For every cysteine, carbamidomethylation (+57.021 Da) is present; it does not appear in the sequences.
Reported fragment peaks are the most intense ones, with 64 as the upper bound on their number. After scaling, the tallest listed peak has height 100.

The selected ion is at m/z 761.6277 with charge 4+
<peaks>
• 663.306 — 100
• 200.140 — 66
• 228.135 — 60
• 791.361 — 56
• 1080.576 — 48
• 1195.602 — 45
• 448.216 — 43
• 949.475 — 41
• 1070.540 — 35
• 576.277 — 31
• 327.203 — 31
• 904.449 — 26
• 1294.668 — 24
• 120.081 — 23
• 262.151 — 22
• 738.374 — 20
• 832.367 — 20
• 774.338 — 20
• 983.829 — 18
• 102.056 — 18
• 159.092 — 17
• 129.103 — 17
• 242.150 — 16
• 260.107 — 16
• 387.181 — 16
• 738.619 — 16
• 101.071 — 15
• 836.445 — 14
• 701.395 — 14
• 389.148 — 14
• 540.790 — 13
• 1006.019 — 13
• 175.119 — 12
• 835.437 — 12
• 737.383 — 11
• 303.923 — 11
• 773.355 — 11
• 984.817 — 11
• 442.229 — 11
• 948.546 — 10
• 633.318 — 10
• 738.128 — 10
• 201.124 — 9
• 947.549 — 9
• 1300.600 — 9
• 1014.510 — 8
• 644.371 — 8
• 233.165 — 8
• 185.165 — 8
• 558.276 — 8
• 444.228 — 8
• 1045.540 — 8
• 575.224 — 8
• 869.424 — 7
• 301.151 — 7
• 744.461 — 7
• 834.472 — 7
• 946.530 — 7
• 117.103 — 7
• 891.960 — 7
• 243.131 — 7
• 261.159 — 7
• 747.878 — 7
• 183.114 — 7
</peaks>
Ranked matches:
#1 VCEWKEPEELKQLLDLELQSQGESR	90%
Elemental formula: C131H211N35O46S; Calculated monoisotopic mass: 3042.4968 Da; Precursor error: -5.0 ppm; Explained intensity: 48%; Protein: Cysteine sulfinic acid decarboxylase (Csad, Q9DBE0); Residues: 43-67; Organism: Mus musculus; Observed mass: 3042.482 Da; Order not shown by the fragments: V1-C2, K5-E6, P7-L10, K11-L14, G22-E23
Fragment annotation:
101.07  imm. Q
102.06  imm. E
159.09  imm. W
175.12  y1
242.15  int(QL)
260.11  b2
262.15  y2
387.18  y7-18(2+)
389.15  b3
444.23  int(EWK)
448.22  y4
575.22  b4
576.28  y5
633.32  b15(3+)
663.31  y6
773.36  y7-18
774.34  y7-17
791.36  y7
832.37  b6
891.96  b14(2+)
904.45  y8
949.48  b15(2+)
1006.02  b16(2+)
1070.54  b17(2+)
1300.60  b10

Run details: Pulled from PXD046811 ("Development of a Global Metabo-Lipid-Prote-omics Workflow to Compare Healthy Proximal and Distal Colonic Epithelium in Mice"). This one is from Mus musculus. Sample conditions: genotype: wild type; health: healthy. Digest: trypsin. Acquired on Q Exactive HF-X with HCD.